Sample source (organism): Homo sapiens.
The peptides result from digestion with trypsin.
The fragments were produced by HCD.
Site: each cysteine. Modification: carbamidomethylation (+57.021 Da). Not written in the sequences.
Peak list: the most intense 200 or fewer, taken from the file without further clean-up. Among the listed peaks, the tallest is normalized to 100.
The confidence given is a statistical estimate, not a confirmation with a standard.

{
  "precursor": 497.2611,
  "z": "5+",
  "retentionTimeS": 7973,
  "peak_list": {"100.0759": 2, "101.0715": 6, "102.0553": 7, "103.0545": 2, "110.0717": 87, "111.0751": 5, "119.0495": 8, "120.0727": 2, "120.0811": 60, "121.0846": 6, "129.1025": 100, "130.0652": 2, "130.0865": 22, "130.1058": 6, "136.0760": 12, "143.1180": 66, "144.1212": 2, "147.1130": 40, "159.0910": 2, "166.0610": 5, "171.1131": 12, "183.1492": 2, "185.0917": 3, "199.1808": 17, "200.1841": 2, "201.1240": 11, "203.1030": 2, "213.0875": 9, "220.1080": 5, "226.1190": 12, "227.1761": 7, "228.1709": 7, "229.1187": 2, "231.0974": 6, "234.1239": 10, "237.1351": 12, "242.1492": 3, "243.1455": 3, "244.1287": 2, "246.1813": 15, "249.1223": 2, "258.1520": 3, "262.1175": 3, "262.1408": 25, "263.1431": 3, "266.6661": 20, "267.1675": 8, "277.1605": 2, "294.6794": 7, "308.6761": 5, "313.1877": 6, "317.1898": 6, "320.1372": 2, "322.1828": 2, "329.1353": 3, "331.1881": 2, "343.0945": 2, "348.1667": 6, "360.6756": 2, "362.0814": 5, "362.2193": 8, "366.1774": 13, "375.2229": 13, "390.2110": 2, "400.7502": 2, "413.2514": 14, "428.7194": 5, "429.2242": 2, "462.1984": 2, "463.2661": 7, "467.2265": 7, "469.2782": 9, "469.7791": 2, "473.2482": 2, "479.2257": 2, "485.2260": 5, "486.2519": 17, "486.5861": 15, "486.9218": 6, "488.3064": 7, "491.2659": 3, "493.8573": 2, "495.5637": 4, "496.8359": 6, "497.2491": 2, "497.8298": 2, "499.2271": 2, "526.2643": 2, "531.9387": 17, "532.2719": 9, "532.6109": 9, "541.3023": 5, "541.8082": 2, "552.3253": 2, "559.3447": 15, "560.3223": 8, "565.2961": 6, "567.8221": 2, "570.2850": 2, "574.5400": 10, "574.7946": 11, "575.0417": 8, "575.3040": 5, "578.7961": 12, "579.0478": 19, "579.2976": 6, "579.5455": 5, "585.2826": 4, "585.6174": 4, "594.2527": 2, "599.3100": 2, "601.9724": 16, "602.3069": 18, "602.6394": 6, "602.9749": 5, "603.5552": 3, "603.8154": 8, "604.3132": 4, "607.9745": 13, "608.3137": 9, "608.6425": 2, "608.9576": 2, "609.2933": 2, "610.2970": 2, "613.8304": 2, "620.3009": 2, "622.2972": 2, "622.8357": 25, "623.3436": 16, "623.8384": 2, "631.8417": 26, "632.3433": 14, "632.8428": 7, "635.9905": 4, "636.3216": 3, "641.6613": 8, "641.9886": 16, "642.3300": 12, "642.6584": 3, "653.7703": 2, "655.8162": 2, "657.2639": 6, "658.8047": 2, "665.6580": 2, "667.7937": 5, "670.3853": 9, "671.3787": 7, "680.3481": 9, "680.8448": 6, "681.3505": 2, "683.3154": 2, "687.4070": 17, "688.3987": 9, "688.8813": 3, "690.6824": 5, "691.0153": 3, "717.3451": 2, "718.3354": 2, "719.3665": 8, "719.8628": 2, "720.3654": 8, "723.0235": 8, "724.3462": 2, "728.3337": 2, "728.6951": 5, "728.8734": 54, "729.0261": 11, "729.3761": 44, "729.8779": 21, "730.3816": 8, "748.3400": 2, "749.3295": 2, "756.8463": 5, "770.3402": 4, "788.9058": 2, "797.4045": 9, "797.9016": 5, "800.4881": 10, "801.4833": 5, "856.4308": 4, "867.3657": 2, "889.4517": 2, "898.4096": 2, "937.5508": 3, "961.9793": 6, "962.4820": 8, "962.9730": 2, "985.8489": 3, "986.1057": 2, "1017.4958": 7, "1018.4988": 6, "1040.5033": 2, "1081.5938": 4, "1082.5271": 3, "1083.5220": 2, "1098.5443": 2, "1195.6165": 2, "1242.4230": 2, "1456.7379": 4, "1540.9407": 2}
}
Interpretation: AVKNFTEVHPDYGSHIQALLDK [99%]
PTMs: none | Monoisotopic mass: 2481.2652 Da | Precursor mass error: +1.6 ppm | Protein: Catalase (CAT, P04040) | Measured neutral mass: 2481.269 Da | Order not fixed by the main ion series: A1-V2, E7-V8, G13-S14
Fragment ions: 101.07 (immonium Q), 102.06 (immonium E), 110.07 (immonium H), 111.08 (immonium H M+1), 120.08 (immonium F), 121.08 (immonium F M+1), 129.10 (y1-18), 130.09 (y1-17), 130.11 (y1-18 M+1), 136.08 (immonium Y), 143.12 (a2), 144.12 (a2 M+1), 147.11 (y1), 171.11 (b2), 185.09 (internal-PD-28), 199.18 (internal-LL-28), 200.18 (internal-LL-28 M+1), 201.12 (internal-EV-28), 203.10 (internal-TE-28), 213.09 (internal-PD), 227.18 (internal-LL), 228.17 (internal-VK), 229.12 (internal-EV), 231.10 (internal-TE), 234.12 (internal-NF-28), 237.14 (internal-VH), 242.15 (internal-IQ), 243.15 (internal-KN), 244.13 (y2-18), 249.12 (internal-FT), 262.12 (internal-NF), 262.14 (y2), 263.14 (y2 M+1), 313.19 (y8^3), 322.18 (b6-18^2), 331.19 (b6^2), 348.17 (internal-EVH-18), 366.18 (internal-EVH), 375.22 (y3), 390.21 (internal-KNF), 400.75 (y7^2), 413.25 (b4), 467.23 (internal-TEVH), 469.28 (y8^2), 469.78 (y8^2 M+1), 486.25 (y13^3), 486.59 (y13^3 M+1), 486.92 (y13^3 M+2), 488.31 (y4), 493.86 (p-17^5), 531.94 (y14^3), 532.27 (y14^3 M+1), 532.61 (y14^3 M+2), 541.30 (y10^2), 541.81 (y10^2 M+1), 559.34 (y5), 560.32 (b5), 607.97 (y16^3), 608.31 (y16^3 M+1), 608.64 (y16^3 M+2), 613.83 (y11-18^2), 622.84 (y11^2), 641.66 (y17^3), 641.99 (b17^3), 657.26 (internal-PDYGSH), 665.66 (b18^3), 670.39 (y6-17), 680.35 (y12^2), 680.84 (y12^2 M+1), 681.35 (y12^2 M+2), 687.41 (y6), 690.68 (y18^3), 691.02 (y18^3 M+1), 720.37 (y13-17^2), 728.70 (y19^3), 728.87 (y13^2), 729.03 (y19^3 M+1), 729.38 (y13^2 M+1), 729.88 (y13^2 M+2), 730.38 (y13^2 M+3), 788.91 (y14-17^2), 797.40 (y14^2), 797.90 (y14^2 M+1), 800.49 (y7), 889.45 (b16-18^2), 937.55 (y8), 961.98 (y17^2), 962.48 (b17^2), 1081.59 (y10), 1456.74 (y13)